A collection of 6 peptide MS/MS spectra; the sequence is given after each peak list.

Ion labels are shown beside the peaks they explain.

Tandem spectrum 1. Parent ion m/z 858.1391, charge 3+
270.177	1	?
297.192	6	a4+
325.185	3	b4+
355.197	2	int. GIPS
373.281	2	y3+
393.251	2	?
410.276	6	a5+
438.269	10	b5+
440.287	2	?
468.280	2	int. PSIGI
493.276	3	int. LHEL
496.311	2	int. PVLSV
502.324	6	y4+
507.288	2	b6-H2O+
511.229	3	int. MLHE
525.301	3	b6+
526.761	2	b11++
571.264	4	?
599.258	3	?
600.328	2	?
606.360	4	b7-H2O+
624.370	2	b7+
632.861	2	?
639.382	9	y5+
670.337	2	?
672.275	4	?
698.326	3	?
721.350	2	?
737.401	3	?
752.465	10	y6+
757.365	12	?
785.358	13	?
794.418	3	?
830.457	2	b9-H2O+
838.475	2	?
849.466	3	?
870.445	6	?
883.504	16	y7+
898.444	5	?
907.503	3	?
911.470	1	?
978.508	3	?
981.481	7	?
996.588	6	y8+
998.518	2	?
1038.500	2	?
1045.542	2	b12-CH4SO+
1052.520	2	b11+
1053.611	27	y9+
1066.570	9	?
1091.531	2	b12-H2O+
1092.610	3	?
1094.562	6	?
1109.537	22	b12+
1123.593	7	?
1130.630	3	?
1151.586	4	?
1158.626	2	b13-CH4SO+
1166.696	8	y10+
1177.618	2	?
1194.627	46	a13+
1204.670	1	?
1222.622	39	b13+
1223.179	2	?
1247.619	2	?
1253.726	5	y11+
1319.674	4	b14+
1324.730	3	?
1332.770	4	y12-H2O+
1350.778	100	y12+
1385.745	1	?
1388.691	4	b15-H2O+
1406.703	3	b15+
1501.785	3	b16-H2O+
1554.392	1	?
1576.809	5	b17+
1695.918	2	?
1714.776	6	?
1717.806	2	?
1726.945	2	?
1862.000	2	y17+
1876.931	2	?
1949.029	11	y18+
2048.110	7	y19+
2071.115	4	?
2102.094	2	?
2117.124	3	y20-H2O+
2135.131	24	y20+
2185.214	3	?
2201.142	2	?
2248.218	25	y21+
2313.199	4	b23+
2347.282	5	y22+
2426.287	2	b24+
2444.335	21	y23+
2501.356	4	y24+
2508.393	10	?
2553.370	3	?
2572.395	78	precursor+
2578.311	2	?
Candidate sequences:
1. AGPVLSVSHGM[Oxidation]GIPSIGIMLHELIK (confidence 99%)
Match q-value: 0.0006
Observed mass: 2571.395 Da
Order taken from the database: H9-M11

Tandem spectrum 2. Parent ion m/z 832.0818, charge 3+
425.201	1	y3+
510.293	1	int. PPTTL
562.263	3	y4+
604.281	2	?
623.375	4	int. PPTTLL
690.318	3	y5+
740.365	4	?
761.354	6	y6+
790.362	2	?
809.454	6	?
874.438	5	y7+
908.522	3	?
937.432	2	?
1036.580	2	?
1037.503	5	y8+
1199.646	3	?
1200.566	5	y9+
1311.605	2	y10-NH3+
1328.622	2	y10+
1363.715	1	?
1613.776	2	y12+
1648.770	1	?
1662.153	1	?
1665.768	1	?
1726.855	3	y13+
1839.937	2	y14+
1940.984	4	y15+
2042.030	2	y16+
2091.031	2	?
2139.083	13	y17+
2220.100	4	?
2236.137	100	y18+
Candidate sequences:
1. EEPPTTLLWVQYYLAQHYDK (confidence 99%)
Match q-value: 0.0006
Observed mass: 2493.224 Da
Order taken from the database: W9-V10, Y18-K20

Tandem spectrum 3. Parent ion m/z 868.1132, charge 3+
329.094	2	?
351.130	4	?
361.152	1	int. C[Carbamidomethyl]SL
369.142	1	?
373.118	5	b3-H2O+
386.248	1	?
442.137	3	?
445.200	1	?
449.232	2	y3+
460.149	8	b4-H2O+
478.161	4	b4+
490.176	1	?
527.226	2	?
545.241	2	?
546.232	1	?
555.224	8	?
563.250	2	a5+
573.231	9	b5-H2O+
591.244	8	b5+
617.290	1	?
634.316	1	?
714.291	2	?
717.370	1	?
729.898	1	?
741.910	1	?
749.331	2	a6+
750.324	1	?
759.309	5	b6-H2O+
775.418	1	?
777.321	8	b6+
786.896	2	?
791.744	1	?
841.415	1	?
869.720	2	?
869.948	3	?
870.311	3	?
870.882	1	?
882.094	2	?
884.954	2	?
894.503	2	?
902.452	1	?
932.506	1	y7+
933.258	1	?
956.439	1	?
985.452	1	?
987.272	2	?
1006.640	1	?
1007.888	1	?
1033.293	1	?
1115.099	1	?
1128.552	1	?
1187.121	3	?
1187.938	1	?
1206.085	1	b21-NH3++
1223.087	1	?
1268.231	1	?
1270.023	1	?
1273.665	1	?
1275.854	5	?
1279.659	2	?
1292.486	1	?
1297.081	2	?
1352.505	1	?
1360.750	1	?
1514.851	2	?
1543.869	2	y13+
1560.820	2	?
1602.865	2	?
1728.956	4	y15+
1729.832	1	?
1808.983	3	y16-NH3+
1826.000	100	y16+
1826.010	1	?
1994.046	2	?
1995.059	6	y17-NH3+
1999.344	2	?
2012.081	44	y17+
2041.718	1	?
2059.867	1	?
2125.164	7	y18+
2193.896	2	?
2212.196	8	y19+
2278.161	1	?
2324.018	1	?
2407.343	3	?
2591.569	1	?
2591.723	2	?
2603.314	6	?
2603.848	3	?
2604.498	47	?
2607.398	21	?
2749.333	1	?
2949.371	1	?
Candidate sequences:
1. ETC[Carbamidomethyl]SLWPGQALSLQVEQLLHHR (confidence 90%)
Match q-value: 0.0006
Observed mass: 2601.318 Da
Order taken from the database: E1-C3, G8-Q9, A10-V15, E16-L19, H20-R22

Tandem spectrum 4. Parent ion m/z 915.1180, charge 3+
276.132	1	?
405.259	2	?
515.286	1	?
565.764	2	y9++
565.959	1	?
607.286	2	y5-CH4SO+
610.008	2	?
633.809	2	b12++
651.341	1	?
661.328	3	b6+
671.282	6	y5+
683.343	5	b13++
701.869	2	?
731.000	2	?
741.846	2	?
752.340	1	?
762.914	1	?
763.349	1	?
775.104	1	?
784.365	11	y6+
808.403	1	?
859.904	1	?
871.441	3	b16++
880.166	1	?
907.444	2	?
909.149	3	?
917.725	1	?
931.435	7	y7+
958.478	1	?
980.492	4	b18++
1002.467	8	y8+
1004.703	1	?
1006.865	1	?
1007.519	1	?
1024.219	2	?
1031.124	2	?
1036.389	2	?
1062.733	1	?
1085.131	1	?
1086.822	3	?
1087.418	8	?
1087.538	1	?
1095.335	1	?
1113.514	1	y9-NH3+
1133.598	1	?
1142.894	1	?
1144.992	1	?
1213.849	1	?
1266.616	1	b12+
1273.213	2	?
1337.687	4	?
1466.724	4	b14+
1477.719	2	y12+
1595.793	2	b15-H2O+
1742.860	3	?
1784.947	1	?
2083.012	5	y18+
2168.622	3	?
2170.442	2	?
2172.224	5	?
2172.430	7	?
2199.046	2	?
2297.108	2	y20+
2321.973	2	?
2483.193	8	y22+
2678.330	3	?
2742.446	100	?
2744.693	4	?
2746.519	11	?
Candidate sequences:
1. IM[Oxidation]SVVDPNHSGLVTFQAFIDFM[Oxidation]SR (confidence 90%)
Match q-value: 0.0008
Observed mass: 2742.332 Da
Order taken from the database: I1-M2, S3-V4, V5-D6, P7-L12, D20-R24

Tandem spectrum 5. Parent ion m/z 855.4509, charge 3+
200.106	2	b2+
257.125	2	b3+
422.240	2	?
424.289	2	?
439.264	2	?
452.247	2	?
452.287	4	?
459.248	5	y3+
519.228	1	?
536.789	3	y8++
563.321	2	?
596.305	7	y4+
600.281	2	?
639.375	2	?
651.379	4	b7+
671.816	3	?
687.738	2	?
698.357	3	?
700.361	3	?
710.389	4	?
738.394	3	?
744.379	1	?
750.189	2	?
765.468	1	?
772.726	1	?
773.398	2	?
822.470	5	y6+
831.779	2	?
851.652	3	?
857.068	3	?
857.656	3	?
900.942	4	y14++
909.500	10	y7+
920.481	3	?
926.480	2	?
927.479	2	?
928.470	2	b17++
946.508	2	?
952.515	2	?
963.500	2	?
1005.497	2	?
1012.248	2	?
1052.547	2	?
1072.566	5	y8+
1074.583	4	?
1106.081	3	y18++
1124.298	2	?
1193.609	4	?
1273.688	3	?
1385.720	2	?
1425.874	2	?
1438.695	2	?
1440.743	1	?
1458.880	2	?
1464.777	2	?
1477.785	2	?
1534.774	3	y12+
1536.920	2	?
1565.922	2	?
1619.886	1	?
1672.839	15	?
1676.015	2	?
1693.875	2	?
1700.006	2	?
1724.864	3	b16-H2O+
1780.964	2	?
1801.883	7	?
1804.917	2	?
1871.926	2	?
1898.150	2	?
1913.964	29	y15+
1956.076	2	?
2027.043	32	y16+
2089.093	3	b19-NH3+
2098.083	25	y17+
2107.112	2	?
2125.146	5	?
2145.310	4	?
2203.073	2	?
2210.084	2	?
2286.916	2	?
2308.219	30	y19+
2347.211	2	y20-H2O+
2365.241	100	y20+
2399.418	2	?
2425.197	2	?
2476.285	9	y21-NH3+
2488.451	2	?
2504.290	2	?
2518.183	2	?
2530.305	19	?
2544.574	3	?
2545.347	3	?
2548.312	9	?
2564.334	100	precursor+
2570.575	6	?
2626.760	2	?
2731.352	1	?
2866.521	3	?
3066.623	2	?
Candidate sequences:
1. AQGPLAILEHFDTVYSILHHFR (confidence 99%)
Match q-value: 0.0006
Observed mass: 2563.331 Da
Order taken from the database: A1-Q2, E9-H10, F11-V14, H20-R22

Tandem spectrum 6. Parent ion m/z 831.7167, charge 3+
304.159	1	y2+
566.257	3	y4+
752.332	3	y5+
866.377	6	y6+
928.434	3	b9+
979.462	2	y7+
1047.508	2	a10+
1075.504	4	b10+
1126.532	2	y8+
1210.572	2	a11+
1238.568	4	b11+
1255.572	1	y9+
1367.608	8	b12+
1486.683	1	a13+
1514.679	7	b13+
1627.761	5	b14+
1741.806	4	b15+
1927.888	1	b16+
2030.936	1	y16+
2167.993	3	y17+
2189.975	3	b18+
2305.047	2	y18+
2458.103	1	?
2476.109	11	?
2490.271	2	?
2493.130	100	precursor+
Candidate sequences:
1. STHHLASHGFYEFLNWFDER (confidence 99%)
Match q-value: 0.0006
Observed mass: 2492.128 Da
Order taken from the database: S1-T2, L5-G9, F17-D18, E19-R20

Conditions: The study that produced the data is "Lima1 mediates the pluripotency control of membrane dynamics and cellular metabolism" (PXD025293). The material is from Mus musculus. The peptides result from digestion with trypsin. MS/MS acquired on timsTOF Pro. The peak lists were processed by MaxQuant, which moves fragments of known charge to their 1+ m/z.